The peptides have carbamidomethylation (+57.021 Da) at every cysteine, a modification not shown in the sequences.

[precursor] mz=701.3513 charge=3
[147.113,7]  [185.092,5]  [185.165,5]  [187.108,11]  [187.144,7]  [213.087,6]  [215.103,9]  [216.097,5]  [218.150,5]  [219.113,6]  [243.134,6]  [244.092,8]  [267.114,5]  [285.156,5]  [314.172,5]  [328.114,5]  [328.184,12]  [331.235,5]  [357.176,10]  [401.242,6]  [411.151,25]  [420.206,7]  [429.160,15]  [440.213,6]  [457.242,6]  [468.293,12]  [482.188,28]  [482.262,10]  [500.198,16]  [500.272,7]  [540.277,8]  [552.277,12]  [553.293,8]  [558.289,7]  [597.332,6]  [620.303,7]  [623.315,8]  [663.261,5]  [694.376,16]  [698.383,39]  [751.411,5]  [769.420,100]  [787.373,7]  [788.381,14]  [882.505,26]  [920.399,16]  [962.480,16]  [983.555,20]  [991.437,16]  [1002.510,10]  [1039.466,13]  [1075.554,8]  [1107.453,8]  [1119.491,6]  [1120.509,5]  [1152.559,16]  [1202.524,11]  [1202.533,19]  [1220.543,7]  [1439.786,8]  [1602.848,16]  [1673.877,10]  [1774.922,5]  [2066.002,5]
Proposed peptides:
1. [Gln->pyro-Glu]-QSETAYKEAQTIATEHLAK	99%
Modifications: cyclisation to pyroglutamate on the N-terminus; Chemical formula: C91H144N24O33; Theoretical neutral mass: 2101.0328 Da; Error: -0.3 ppm; Explained intensity: 57%; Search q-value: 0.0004; Species: Nematostella vectensis
Interpreted peaks:
ion	m/z
y1	147.11
y2	218.15
y3	331.24
y4	468.29
y5	597.33
y6	698.38
y7	769.42
y8	882.51
y9	983.56
y13	1439.79
y14	1602.85
y15	1673.88
y16	1774.92
b3	328.11
b4	429.16
b5	500.20
b6	663.26
b8	920.40
b9	991.44
b10	1119.49
b11	1220.54
y7-H2O	751.41
b4-H2O	411.15
b5-H2O	482.19
b11-H2O	1202.53
internal KEAQ	457.24

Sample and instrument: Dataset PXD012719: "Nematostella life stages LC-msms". Organism(s): Nematostella vectensis. Peptides were produced with trypsin as the protease. Instrument of acquisition: Q Exactive. Processing: isotope clusters collapsed and converted to charge 1; other peaks left as measured.